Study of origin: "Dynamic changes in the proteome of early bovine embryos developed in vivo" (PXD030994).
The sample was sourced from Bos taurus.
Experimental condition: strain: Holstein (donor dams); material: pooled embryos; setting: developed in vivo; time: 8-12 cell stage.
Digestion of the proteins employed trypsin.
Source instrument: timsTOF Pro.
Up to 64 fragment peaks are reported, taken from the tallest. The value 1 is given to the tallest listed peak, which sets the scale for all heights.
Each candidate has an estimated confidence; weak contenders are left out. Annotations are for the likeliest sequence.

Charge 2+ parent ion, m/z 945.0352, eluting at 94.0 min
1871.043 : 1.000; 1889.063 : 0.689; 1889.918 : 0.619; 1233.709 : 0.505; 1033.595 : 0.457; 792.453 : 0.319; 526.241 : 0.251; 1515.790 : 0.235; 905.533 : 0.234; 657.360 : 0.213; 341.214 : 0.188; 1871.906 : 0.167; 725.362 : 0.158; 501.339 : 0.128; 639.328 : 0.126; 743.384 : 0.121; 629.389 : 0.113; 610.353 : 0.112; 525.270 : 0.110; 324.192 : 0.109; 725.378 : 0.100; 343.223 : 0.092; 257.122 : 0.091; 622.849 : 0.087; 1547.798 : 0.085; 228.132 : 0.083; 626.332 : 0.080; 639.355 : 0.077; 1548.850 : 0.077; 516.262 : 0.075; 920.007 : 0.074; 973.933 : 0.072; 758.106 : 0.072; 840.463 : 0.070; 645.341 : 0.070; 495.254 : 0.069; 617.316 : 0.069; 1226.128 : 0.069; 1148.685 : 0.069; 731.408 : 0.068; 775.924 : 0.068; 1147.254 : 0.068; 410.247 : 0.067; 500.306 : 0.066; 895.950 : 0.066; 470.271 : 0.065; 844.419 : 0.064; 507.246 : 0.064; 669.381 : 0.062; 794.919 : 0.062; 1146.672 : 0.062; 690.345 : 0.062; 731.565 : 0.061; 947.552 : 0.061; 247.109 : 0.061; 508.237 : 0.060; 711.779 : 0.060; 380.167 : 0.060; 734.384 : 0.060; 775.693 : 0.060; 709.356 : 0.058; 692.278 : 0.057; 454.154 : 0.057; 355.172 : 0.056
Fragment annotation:
mz,ion
228.132,b2+
324.192,b3-NH3+
341.214,b3+
501.339,y4+
525.270,b5-H2O+
526.241,b5-NH3+
629.389,y5+
639.328,b6-NH3+
725.378,b7-H2O+
731.408,y12++
743.384,b7+
792.453,y6+
905.533,y7+
1033.595,y8+
1146.672,y9+
1233.709,y10+
1548.850,y13+
1889.063,precursor+
Peptide call: QVLSDLSIQIYQQLIK [99%]
Theoretical neutral mass: 1888.0670 Da
Share of listed intensity explained: 42%
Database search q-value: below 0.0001
Protein: Unconventional myosin-Vb (MYO5B, A0A3Q1MKF2)
Location: 1590-1605
Protein's organism: Bos taurus
Measured neutral mass: 1888.056 Da
Order taken from the database: Q1-V2, D5-L6, Q13-K16